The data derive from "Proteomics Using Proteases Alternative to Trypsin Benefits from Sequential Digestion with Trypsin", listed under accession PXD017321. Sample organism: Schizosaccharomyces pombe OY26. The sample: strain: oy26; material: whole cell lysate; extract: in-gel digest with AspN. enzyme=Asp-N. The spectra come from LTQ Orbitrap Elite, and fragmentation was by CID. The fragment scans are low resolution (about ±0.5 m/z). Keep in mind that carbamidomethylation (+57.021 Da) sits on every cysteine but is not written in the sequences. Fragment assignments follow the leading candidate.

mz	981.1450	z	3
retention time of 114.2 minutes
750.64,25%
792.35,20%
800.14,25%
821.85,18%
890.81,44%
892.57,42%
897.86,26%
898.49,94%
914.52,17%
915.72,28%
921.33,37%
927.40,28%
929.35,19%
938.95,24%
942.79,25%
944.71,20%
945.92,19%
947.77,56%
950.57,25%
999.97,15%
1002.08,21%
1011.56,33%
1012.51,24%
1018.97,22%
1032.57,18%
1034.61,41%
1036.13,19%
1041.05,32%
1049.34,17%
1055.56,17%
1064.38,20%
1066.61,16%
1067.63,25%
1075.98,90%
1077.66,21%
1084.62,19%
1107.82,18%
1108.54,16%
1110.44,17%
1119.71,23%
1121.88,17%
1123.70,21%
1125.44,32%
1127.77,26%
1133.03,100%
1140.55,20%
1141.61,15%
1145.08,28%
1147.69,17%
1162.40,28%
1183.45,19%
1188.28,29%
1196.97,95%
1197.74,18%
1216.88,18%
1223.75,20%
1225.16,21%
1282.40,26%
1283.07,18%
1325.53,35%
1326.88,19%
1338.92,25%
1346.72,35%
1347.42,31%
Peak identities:
m/z 792.35: y8
m/z 890.81: b15 2+
m/z 927.40: b8
m/z 1011.56: b17 2+
m/z 1034.61: y10
m/z 1055.56: b9
m/z 1064.38: y19 2+
m/z 1075.98: b18 2+
m/z 1133.03: b19 2+
m/z 1162.40: y11
m/z 1196.97: b20 2+
m/z 1225.16: b21 2+
m/z 1282.40: b22 2+
m/z 1325.53: y12
m/z 1346.72: b23 2+
Leading candidate: DEIQQLSLKVFESVYKNQNQGNESSG (0.99)
Modified residues: none
Formula: C125H197N35O47
Calculated mass: 2940.4101 Da
Backbone bonds with an ion: 13 of 25
Measured neutral mass: 2940.413 Da
Stretches of unproven order: D1-S7, V10-V14, S24-G26